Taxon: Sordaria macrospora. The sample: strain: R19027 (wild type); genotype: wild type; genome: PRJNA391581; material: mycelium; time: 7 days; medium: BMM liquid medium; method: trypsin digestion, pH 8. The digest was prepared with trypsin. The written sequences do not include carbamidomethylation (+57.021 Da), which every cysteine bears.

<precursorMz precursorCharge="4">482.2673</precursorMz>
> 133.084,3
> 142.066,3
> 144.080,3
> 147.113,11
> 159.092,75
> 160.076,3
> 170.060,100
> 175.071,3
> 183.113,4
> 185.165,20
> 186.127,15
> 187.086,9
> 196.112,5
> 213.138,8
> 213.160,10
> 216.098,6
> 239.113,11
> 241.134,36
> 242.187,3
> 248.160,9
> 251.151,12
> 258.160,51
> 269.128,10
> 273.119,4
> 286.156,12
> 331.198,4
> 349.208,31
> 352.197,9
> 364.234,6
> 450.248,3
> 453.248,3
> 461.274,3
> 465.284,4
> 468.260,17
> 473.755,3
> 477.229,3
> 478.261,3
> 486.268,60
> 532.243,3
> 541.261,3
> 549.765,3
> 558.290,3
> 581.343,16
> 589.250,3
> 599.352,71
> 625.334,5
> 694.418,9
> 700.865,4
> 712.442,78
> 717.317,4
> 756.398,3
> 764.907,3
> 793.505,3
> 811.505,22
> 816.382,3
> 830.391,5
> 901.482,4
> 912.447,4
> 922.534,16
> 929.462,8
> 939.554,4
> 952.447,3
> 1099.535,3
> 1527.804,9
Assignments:
- y1, 147.113
- immonium W, 159.092
- VL-28 internal, 185.165
- VL internal, 213.160
- SQ internal, 216.098
- HT internal, 239.113
- LK internal, 242.187
- y2, 248.160
- LH internal, 251.151
- a2, 258.160
- GSQ internal, 273.119
- b2, 286.156
- y3-18, 331.198
- y3, 349.208
- LHT internal, 352.197
- ILH internal, 364.234
- LHTT internal, 453.248
- y8-18^2, 461.274
- ILHT internal, 465.284
- y4-18, 468.260
- y4, 486.268
- b10-17^2, 549.765
- y5-18, 581.343
- y5, 599.352
- b5-17, 625.334
- y6-18, 694.418
- y6, 712.442
- y7-18, 793.505
- y7, 811.505
- y8-17, 922.534
- y8, 939.554
- y14, 1527.804
Candidates, best first:
1) WVLKDSNGSQVILHTTK (confidence 0.99)
Calculated mass: 1925.0371 Da; Intensity explained: 69%; Bonds covered: 10 of 16